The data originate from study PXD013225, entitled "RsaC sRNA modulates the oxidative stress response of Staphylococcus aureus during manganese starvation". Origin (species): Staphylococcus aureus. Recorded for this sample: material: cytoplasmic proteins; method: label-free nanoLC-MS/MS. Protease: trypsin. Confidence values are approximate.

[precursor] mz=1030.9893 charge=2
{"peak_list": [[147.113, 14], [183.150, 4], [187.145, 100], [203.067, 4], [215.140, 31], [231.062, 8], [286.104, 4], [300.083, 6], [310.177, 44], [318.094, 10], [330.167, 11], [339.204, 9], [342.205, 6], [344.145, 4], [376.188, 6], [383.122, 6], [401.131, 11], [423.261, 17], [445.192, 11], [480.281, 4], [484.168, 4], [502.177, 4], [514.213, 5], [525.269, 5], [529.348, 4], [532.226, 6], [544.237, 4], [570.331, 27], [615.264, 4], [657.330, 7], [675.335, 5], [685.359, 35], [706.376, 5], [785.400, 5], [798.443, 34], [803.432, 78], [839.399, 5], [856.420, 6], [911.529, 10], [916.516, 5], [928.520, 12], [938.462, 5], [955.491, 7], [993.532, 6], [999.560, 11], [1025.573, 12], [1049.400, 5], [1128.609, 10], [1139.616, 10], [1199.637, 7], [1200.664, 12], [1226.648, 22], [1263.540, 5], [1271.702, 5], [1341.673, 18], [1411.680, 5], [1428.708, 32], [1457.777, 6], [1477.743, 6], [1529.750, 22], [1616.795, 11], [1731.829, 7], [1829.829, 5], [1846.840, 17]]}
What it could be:
#1 TIDDSTSDSNNIIDFIYK (prob. 0.99)
Calculated mass: 2059.9586 Da; Mass error: +2.6 ppm; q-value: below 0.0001; Precursor neutral mass: 2059.964 Da; Order taken from the database: T1-I2
Fragment assignments:
187.145,a2
310.177,y2
685.359,y5
798.443,y6
1428.708,y12
215.140,b2
570.331,y4
1226.648,y10
1529.750,y13
1341.673,y11
423.261,y3
1846.840,y16
147.113,y1
1025.573,y8
1616.795,y14
330.167,b3
445.192,b4
318.094,DDS internal
1139.616,y9
911.529,y7
231.062,DD internal
1731.829,y15
342.205,IID internal
376.188,IDF internal
532.226,b5
300.083,DDS-H2O internal
514.213,b5-H2O
1829.829,y16-NH3
1263.540,b12
1411.680,y12-NH3
344.145,IDD internal
615.264,b6-H2O
203.067,DS internal
Probably mixed in: AAINENTAAVLVEPIQGEAGINIPPEGYLK [z=3] - y4 480.281, y6 706.376, y7 803.432, b9 856.420, y8 916.516, b10 955.491, y11 1200.664, y12 1271.702, y14 1457.777